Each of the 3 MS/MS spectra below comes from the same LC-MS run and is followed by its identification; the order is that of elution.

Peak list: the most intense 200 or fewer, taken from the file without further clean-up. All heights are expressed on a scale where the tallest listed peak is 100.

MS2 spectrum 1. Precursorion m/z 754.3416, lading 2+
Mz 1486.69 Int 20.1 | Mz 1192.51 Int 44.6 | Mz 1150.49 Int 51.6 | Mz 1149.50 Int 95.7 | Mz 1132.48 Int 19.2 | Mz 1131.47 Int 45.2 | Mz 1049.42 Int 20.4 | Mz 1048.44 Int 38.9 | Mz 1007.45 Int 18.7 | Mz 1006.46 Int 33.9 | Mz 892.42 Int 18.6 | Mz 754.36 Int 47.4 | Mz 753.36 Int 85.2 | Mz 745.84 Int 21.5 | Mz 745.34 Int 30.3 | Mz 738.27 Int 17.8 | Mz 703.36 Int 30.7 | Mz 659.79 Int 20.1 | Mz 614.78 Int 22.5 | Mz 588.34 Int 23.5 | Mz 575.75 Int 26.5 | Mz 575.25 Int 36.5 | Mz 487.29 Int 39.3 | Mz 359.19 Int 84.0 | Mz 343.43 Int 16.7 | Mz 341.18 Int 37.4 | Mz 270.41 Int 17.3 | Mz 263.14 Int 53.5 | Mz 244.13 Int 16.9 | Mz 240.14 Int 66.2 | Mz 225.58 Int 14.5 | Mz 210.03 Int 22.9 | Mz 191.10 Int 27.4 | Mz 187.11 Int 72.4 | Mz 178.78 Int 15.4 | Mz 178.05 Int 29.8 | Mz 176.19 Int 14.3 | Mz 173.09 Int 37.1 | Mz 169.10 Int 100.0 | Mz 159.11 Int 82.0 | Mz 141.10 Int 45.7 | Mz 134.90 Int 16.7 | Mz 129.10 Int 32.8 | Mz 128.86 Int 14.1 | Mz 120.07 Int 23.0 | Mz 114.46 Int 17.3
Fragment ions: 120.07 y_1 +T; 191.10 y_2 +A; 359.19 y_4 +PA; 745.34 b_7; 1048.44 b_10 +STD; 1149.50 b_11 +T; 575.25 b_11^2; 173.09 y_2-H2O; 244.13 y_3-H2O; 341.18 y_4-H2O; 614.78 b_12-H2O^2; 240.14 int PAA; 575.75 b_11^2 M+1
What it could be:
  KSVEGEDSTDTPAAT - 90%
Molecular formula: C60H98N16O29
Precursor error: +0.1 ppm
Cleavages seen: 5 of 14
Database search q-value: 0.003
Cleavage: one end was not made by the enzyme

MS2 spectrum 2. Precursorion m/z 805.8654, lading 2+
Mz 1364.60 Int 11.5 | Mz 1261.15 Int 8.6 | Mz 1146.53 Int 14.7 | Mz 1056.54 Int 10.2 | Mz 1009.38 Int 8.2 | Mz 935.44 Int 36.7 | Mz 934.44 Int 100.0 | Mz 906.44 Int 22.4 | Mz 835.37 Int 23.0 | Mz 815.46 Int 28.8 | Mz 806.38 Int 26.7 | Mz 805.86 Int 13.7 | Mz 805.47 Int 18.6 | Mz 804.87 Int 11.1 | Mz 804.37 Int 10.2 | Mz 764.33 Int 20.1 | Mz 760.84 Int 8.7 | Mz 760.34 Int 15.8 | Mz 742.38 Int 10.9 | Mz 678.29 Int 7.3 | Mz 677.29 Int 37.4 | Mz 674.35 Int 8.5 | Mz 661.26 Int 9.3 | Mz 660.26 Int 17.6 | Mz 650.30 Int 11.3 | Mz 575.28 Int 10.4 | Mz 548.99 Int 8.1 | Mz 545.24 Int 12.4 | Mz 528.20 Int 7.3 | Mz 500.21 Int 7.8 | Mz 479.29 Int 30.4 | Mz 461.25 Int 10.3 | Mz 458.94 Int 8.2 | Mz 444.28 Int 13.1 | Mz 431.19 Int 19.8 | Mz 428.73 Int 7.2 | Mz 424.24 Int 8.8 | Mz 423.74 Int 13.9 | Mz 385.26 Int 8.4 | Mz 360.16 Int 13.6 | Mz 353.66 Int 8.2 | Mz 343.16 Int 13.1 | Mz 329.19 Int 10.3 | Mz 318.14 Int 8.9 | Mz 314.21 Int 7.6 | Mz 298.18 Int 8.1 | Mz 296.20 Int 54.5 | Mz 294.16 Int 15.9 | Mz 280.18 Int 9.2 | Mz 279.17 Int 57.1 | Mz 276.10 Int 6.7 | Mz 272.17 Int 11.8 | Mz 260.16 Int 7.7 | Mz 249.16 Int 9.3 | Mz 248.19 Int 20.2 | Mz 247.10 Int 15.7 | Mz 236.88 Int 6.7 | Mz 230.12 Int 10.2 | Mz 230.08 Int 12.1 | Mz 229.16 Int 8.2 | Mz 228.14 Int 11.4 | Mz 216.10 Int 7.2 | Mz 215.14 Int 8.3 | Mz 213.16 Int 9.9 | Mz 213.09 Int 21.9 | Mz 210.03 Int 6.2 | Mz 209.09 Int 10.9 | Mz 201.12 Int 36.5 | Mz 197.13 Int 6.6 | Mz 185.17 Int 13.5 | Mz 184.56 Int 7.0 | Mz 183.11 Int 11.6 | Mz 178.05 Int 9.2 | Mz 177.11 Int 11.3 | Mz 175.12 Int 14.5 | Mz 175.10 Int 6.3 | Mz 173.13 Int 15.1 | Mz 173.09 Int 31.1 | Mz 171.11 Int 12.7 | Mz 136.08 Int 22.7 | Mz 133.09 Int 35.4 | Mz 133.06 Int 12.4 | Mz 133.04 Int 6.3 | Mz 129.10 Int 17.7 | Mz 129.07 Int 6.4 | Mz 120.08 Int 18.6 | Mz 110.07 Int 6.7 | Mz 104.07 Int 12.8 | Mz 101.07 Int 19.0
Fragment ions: 133.06 y_1 +N; 247.10 y_2 +N; 318.14 y_3 +A; 677.29 y_6 +PDF; 216.10 b_3 +GGT; 764.33 b_7; 835.37 b_8 +A; 934.44 b_9 +V; 1146.53 b_11 +PD; 1364.60 b_13 +FA; 230.08 y_2-NH3; 660.26 y_6-NH3; 805.86 prec^2; 360.16 int PDF; 431.19 int PDFA; 120.08 F immonium; 136.08 Y immonium; 661.26 y_6-NH3 M+1; 678.29 y_6 M+1; 935.44 b_9 M+1
What it could be:
  GGTNRYDAVPDFANN - 99%
Molecular formula: C68H99N21O25
Precursor error: +2.6 ppm
Cleavages seen: 8 of 14
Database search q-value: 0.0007
Cleavage: one end was not made by the enzyme

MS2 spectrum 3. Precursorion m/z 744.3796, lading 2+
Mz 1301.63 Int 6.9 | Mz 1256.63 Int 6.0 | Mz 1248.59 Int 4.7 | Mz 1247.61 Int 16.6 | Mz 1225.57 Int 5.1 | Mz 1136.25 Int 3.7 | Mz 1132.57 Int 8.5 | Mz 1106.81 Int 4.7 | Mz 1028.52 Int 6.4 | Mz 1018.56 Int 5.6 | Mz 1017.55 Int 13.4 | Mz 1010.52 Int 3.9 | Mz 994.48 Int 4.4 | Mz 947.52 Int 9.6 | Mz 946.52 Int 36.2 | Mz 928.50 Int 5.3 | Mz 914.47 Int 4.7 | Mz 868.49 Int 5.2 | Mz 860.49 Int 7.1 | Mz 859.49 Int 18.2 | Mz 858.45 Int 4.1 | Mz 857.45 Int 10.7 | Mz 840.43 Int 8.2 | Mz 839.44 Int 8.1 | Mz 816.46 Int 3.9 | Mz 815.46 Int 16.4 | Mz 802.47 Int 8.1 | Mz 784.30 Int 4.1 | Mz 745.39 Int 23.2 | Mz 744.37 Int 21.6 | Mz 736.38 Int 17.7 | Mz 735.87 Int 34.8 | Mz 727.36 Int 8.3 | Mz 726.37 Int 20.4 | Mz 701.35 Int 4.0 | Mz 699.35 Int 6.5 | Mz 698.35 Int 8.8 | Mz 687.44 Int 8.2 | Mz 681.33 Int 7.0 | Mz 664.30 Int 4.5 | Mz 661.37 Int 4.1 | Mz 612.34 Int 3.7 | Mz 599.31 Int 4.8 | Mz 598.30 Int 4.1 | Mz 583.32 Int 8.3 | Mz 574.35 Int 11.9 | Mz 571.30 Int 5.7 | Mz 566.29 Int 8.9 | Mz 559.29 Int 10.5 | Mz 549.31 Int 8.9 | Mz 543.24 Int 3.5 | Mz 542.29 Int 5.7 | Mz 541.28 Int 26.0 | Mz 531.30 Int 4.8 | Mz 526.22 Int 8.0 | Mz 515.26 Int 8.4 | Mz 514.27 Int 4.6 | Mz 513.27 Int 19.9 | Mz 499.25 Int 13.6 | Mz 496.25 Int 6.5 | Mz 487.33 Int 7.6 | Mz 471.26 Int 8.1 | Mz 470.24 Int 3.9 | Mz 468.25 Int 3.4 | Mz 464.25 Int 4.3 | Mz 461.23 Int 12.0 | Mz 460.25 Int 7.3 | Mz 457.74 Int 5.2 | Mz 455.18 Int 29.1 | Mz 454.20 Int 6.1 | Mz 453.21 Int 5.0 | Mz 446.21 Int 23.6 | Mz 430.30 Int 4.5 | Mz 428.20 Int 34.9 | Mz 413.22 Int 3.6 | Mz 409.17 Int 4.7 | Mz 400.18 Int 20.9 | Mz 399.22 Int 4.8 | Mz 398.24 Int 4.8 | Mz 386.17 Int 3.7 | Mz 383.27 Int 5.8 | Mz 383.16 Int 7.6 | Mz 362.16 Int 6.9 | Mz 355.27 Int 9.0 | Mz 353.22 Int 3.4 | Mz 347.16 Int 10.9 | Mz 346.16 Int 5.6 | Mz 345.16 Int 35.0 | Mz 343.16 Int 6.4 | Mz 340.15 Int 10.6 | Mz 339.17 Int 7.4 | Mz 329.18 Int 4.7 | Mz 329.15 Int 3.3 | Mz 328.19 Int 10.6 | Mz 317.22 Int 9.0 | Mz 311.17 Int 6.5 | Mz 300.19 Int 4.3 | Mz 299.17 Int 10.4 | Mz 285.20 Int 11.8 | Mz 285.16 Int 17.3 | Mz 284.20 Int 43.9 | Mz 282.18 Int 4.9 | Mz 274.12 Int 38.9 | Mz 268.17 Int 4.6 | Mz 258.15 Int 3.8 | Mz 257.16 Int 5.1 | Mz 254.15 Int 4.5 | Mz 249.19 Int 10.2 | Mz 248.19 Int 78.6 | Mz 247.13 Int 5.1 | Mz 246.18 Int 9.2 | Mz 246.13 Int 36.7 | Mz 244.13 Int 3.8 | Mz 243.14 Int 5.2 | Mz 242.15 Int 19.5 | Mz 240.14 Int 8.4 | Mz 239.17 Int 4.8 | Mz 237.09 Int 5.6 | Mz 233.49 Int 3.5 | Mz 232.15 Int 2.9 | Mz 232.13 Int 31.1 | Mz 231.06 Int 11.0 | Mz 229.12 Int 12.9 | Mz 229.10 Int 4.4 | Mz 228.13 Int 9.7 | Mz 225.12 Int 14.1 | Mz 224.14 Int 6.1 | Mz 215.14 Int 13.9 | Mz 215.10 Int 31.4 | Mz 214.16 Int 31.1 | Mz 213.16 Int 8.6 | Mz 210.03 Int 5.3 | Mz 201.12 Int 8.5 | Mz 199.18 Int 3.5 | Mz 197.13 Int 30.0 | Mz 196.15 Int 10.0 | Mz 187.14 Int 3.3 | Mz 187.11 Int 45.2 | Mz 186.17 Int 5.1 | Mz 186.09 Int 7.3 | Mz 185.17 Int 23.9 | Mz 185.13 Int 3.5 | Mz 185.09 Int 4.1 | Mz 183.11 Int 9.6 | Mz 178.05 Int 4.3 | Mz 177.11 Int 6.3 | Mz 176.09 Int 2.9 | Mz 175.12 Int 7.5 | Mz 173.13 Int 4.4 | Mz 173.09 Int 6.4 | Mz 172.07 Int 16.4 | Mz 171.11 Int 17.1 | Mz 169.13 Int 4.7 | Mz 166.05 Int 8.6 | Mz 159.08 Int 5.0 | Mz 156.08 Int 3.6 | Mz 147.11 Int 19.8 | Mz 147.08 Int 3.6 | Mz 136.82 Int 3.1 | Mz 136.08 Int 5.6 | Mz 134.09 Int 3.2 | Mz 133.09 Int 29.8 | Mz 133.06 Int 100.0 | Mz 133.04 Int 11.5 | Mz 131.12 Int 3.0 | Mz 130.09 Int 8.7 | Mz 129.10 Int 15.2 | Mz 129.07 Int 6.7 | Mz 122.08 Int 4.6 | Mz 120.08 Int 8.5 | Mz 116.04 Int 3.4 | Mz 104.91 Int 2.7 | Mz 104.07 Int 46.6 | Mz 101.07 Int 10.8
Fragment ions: 133.06 y_1 +N; 232.13 y_2 +V; 274.12 b_2 +C[+57.0215]L; 345.16 b_3 +A; 446.21 b_4 +T; 559.29 b_5 +I; 857.45 b_8 +GQI; 914.47 b_9 +G; 1028.52 b_10 +N; 1256.63 b_12 +ID; 116.04 y_1-NH3; 215.10 y_2-NH3; 329.15 y_3-H2O; 428.20 b_4-H2O; 541.28 b_5-H2O; 598.30 b_6-H2O; 726.37 b_7-H2O; 839.44 b_8-H2O; 840.43 b_8-NH3; 133.04 a_1; 246.13 a_2; 735.87 prec-NH3^2; 285.16 int IGN; 299.17 int IGQ; 328.19 int IDV; 343.16 int NID; 398.24 int IGNI; 400.18 int GNID; 413.22 int QIGN; 101.07 Q immonium; 247.13 a_2 M+1; 346.16 b_3 M+1; 736.38 prec-NH3^2 M+1
What it could be:
  C[+57.0215]LATIGQIGNIDVN - 99%
Molecular formula: C62H106N18O22S
Precursor error: -0.2 ppm
Cleavages seen: 9 of 13
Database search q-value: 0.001
Cleavage: one end was not made by the enzyme

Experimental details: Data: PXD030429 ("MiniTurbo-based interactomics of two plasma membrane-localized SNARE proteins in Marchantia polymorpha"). Sample from Marchantia polymorpha. Cleaved with trypsin. Fragmentation: HCD; instrument: Q Exactive.